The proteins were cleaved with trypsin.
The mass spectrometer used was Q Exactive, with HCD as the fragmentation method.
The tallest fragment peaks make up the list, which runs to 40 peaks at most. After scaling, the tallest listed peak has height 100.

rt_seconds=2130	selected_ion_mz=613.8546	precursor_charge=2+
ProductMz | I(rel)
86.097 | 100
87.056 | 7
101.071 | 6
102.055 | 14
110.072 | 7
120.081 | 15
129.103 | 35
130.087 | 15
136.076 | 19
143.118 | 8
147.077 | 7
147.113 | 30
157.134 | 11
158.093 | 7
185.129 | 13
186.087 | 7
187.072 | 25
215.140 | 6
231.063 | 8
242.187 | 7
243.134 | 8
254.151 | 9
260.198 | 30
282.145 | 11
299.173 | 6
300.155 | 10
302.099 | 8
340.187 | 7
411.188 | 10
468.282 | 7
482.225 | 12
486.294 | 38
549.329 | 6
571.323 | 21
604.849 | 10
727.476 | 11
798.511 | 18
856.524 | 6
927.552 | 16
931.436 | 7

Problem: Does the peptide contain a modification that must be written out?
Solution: No, there is none to report.

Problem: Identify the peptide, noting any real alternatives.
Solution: EGLEALKPELK
Reliability: 99%

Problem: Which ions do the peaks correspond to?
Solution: 86.097 imm(L/I) | 102.055 a1 | 129.103 y1-H2O | 130.087 y1-NH3 | 147.113 y1 | 157.134 AL-CO internal | 185.129 AL internal | 187.072 b2 | 215.140 LE-CO internal | 242.187 y2-H2O | 243.134 LE internal | 260.198 y2 | 282.145 b3-H2O | 300.155 b3 | 340.187 PEL internal | 411.188 b4-H2O | 468.282 y4-H2O | 482.225 b5-H2O | 486.294 y4 | 549.329 y10++ | 604.849 parent-H2O++ | 727.476 y6 | 798.511 y7 | 927.552 y8

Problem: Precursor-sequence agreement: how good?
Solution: m/z calculated: 613.8532. Resulting error: +2.3 ppm.

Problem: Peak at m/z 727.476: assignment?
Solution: The signal at m/z 727.476 corresponds to y6, namely the last 6 residues (LKPELK), charge 1+.

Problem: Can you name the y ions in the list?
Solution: y1, y2, y4, y6, y7, y8 and y10.

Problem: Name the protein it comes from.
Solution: Malate dehydrogenase 1, mitochondrial (At1g53240, Q9ZP06, Arabidopsis thaliana), residues 319 to 329; the same sequence is also encoded elsewhere (other genes: 3).